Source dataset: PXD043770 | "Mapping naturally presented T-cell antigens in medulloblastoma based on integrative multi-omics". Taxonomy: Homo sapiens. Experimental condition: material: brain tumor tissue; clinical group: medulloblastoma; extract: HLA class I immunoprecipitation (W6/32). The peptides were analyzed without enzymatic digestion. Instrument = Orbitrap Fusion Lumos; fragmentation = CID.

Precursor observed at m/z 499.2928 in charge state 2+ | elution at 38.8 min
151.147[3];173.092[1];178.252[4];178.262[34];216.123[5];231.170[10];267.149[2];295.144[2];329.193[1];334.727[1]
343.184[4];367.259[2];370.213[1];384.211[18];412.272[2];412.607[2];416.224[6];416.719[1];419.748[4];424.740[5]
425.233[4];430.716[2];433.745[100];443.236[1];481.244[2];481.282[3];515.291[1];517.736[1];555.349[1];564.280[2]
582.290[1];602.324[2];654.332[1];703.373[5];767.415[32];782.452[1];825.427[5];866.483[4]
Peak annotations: {"y2": 231.17, "y5": 555.35, "b4": 443.24, "b6": 654.33, "b7": 767.42, "b7++": 384.21, "b8": 866.48, "b8++": 433.75, "b8-H2O++": 424.74}
Proposed sequence: RQASPNIVI
Reliability: 0.99
PTMs: none | Error: -0.6 ppm | Explained intensity: 62%